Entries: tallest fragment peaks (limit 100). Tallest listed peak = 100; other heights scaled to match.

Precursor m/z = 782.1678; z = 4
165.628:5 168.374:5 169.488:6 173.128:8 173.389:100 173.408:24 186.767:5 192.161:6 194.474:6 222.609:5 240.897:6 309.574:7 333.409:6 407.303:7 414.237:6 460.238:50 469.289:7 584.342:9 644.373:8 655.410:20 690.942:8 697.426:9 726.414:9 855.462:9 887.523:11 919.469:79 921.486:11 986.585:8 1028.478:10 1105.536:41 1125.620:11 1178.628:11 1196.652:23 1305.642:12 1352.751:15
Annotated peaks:
919.47 y8
460.24 y8^2
1105.54 y10
1305.64 y12
414.24 b5
584.34 b7
697.43 b8
1125.62 b12
1196.65 b13
1352.75 b15
173.13 a2
Likeliest peptide: SLGGVGLIELGEAVGVVAAQSIGEPGTQLTM[Oxidation]R - 0.90
Modifications: oxidation on M31
Chemical formula: C134H229N37O46S
Calculated monoisotopic mass: 3124.6438 Da
Matched intensity: 47%
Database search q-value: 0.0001
Protein: DNA-directed RNA polymerase subunit beta' (rpoC, A0A0D8FX28)
Protein positions: 975-1006

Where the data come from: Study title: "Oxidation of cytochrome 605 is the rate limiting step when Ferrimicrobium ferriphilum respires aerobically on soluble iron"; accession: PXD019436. Organism: Ferrimicrobium acidiphilum DSM 19497. The sample: run type: fraction series; strain: DSM 19497; material: cells; fraction: basic reverse phase fraction 04. The protein sample was treated with trypsin for digestion. Instrument and fragmentation method: Orbitrap Fusion, HCD.